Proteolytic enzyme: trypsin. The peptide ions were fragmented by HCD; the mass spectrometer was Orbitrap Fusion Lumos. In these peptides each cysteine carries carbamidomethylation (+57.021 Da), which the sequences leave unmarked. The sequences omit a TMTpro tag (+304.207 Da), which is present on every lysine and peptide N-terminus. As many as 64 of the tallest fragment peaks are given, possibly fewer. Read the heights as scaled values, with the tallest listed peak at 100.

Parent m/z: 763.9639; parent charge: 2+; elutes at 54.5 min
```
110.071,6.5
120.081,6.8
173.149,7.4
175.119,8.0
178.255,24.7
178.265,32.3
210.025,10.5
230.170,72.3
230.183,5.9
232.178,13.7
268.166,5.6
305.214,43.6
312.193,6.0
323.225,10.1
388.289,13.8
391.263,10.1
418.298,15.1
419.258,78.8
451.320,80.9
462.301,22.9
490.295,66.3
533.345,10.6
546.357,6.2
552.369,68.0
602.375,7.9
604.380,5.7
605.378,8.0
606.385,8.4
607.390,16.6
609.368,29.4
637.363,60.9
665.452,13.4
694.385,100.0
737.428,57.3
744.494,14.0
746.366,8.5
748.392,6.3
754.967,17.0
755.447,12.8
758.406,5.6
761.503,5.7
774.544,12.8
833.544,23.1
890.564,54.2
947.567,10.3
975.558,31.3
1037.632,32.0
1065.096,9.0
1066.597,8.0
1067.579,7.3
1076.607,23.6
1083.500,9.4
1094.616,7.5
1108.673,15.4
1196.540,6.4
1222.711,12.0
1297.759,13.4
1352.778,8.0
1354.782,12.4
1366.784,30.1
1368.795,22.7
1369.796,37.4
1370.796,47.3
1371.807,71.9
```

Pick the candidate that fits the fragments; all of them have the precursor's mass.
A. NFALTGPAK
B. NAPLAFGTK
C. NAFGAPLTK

C, NAFGAPLTK.

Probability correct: 99%
Fragment assignments: 451.32: y(1); 552.37: y(2); 665.45: y(3); 833.54: y(5); 890.56: y(6); 1037.63: y(7); 1108.67: y(8); 419.26: b(1); 490.30: b(2); 637.36: b(3); 694.39: b(4); 975.56: b(7); 1076.61: b(8); 744.49: y(4)-H2O; 748.39: b(5)-NH3; 391.26: a(1); 462.30: a(2); 609.37: a(3); 947.57: a(7); 755.45: precursor-NH3²⁺; 312.19: PLT internal; 120.08: immonium F; 305.21: intact tag